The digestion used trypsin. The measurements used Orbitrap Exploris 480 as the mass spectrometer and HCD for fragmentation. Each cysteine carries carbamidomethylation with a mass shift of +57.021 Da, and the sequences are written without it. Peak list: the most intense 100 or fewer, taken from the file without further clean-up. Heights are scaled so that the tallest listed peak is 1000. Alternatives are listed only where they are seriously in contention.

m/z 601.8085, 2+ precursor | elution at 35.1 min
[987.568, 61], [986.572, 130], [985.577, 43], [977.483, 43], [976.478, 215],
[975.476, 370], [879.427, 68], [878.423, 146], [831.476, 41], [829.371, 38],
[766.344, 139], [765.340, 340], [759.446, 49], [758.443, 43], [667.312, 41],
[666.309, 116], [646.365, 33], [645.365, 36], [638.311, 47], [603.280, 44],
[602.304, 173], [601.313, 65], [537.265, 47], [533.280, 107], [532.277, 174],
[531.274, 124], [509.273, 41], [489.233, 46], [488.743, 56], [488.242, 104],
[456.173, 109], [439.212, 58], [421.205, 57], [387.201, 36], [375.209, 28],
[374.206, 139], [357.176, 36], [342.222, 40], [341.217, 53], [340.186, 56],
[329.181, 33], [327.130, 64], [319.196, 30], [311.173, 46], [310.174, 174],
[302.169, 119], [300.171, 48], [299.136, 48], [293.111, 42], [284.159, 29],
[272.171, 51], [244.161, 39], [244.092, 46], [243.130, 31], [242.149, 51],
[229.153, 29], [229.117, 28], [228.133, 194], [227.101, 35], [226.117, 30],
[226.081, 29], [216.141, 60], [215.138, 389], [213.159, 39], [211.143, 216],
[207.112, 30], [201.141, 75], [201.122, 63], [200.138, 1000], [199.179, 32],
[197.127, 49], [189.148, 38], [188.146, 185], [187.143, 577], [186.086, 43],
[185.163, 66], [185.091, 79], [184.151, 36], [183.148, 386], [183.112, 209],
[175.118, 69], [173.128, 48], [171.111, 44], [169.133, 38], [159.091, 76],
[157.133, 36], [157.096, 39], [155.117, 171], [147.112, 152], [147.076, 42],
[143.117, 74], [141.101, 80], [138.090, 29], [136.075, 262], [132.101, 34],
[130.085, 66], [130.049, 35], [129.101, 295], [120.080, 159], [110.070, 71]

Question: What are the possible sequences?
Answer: NLPIYYEYK [0.99]

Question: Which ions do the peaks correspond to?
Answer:
mz,ion
129.101,y1-H2O
130.085,y1-NH3
136.075,imm(Y)
147.112,y1
200.138,a2
201.141,a2 isotope
228.133,b2
310.174,y2
374.206,int(PIY)
375.209,int(PIY) isotope
421.205,y3-H2O
439.212,y3
456.173,int(YYE)
488.242,y7++
488.743,y7++ isotope
537.265,int(PIYY)
666.309,int(PIYYE)
667.312,int(PIYYE) isotope
765.340,y5
766.344,y5 isotope
829.371,int(PIYYEY)
878.423,y6
879.427,y6 isotope
975.476,y7
976.478,y7 isotope
977.483,y7 2nd isotope

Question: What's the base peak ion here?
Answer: The peak at m/z 200.138 is a2: the first 2 residues (NL), charge 1+, minus CO.

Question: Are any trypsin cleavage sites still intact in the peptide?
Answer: No site was missed.

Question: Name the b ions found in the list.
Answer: b2.

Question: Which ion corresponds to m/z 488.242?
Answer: m/z 488.242 is y7++: the last 7 residues (PIYYEYK), charge 2+.